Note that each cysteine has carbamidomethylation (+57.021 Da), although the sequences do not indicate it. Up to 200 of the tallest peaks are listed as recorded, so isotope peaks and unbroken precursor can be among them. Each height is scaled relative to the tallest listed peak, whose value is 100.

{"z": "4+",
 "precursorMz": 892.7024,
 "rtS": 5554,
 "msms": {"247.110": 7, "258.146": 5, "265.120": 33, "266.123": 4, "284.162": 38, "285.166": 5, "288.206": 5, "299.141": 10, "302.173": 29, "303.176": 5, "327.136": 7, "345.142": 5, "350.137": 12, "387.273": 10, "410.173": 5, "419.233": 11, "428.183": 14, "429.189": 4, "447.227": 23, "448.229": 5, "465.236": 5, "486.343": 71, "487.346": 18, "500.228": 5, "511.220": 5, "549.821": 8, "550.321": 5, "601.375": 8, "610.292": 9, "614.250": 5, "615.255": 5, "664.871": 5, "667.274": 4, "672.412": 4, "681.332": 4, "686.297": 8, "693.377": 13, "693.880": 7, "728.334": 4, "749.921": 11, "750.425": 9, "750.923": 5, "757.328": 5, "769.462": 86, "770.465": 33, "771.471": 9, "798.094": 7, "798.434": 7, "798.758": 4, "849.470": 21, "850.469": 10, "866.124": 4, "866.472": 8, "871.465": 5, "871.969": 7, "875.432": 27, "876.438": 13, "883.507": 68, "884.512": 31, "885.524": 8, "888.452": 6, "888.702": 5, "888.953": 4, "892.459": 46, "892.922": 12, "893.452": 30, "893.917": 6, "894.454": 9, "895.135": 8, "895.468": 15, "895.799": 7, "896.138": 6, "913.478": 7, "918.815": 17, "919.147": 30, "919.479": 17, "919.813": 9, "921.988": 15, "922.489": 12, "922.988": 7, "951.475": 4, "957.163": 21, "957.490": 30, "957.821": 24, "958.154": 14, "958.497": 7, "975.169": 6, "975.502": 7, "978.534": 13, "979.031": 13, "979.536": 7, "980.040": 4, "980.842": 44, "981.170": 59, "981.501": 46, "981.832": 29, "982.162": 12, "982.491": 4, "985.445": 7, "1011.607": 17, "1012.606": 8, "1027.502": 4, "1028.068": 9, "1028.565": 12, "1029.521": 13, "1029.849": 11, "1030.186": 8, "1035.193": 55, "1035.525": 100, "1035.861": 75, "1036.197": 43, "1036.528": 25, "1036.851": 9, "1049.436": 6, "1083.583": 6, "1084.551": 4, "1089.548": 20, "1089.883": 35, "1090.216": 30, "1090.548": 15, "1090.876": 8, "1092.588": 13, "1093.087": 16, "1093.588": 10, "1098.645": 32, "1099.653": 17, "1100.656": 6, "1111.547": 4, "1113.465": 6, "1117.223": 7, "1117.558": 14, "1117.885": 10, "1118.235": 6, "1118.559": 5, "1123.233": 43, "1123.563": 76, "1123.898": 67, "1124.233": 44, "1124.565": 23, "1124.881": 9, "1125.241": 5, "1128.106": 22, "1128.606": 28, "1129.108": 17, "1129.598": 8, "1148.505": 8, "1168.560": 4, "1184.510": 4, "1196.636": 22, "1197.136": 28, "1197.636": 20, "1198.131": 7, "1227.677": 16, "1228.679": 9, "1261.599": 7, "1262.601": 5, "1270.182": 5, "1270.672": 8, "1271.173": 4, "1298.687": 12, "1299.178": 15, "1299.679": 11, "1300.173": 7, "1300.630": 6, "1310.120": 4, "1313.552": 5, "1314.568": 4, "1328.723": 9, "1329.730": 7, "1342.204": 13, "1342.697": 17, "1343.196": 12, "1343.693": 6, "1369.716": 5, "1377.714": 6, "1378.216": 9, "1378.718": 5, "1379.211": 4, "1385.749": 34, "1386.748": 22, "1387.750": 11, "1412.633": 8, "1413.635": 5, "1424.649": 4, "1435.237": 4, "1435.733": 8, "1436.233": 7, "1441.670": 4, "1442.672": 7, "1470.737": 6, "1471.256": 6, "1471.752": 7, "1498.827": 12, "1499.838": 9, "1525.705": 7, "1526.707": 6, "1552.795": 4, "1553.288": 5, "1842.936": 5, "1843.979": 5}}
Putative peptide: TVTYYADASGFHAEVITNELGTESKNPADVVIR (99%)
Modifications: none
Elemental formula: C157H243N41O54
Explained intensity: 79%
Protein match: Cuticular protein, putative (IscW_ISCW008454, B7PRE4)
Position in protein: 70-102
Precursor neutral mass: 3566.780 Da
Order not shown by the fragments: T1-V2, N18-E19, I32-R33
Interpreted peaks:
1035.525 → y29+++ iso1
769.462 → y7
1123.563 → y31+++ iso1
1035.861 → y29+++ iso2
486.343 → y4
883.507 → y8
1123.898 → y31+++ iso2
981.170 → y28+++ iso1
1035.193 → y29+++
981.501 → y28+++ iso2
980.842 → y28+++
1124.233 → y31+++ iso3
1123.233 → y31+++
1036.197 → y29+++ iso3
284.162 → b3-H2O
1089.883 → y30+++ iso1
1385.749 → y13
265.120 → int TY
770.465 → y7 iso1
1098.645 → y10
884.512 → y8 iso1
919.147 → y26+++ iso1
1090.216 → y30+++ iso2
957.490 → y27+++ iso1
981.832 → y28+++ iso3
302.173 → b3
1128.606 → y21++ iso1
1197.136 → y22++ iso1
957.821 → y27+++ iso2
447.227 → b4-H2O
1386.748 → y13 iso1
1128.106 → y21++
1196.636 → y22++
957.163 → y27+++
1089.548 → y30+++
1197.636 → y22++ iso2
487.346 → y4 iso1
1011.607 → y9
1129.108 → y21++ iso2
918.815 → y26+++
1342.697 → y25++ iso1
919.479 → y26+++ iso2
1099.653 → y10 iso1
1227.677 → y11
1093.087 → y20++ iso1
1090.548 → y30+++ iso3
895.468 → y25+++ iso1
1299.178 → y24++ iso1
921.988 → y17++
958.154 → y27+++ iso3
428.183 → int TYY
1092.588 → y20++
979.031 → y18++ iso1
978.534 → y18++
1342.204 → y25++
693.377 → y13++
1298.687 → y24++
1343.196 → y25++ iso2
350.137 → int YAD
922.489 → y17++ iso1
1498.827 → y14
1028.565 → y19++ iso1
1299.679 → y24++ iso2
749.921 → y14++
1387.750 → y13 iso2
1093.588 → y20++ iso2
387.273 → y3
299.141 → int YY-CO
771.471 → y7 iso2
1028.068 → y19++
919.813 → y26+++ iso3
1378.216 → y26++ iso1
1228.679 → y11 iso1
750.425 → y14++ iso1
610.292 → b5-H2O
1328.723 → y12
1499.838 → y14 iso1
1012.606 → y9 iso1
866.472 → y8-NH3
1435.733 → y27++ iso1
895.135 → y25+++
549.821 → y10++
601.375 → y5
1300.173 → y24++ iso3
798.434 → y22+++ iso1
693.880 → y13++ iso1
1436.233 → y27++ iso2
1329.730 → y12 iso1
979.536 → y18++ iso2
798.094 → y22+++
327.136 → int YY
1198.131 → y22++ iso3
871.969 → y16++ iso1
913.478 → y17-NH3++
895.799 → y25+++ iso2
922.988 → y17++ iso2
247.110 → int TY-H2O
1377.714 → y26++
888.452 → precursor-NH3++++
1343.693 → y25++ iso3
1100.656 → y10 iso2
1470.737 → y28++
896.138 → y25+++ iso3
1083.583 → y20-H2O++
871.465 → y16++
550.321 → y10++ iso1
448.229 → b4-H2O iso1
345.142 → int TNE
664.871 → y12++
888.702 → precursor-NH3++++ iso1
285.166 → b3-H2O iso1
303.176 → b3 iso1
1270.182 → y23++
1378.718 → y26++ iso2
465.236 → b4
288.206 → y2
410.173 → int TYY-H2O
750.923 → y14++ iso2
672.412 → y6
266.123 → int TY iso1
866.124 → y24+++
888.953 → precursor-NH3++++ iso2
429.189 → int SGFH
1435.237 → y27++
681.332 → b6-H2O
1111.547 → b21-H2O++
980.040 → y18++ iso3
1379.211 → y26++ iso3

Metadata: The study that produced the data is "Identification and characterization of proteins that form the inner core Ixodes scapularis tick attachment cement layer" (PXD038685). Organisms in this study: Ixodes scapularis and Oryctolagus cuniculus. Sample conditions: extract: urea protein extract, trypsin digest. Digestion: trypsin. Measured on Q Exactive HF.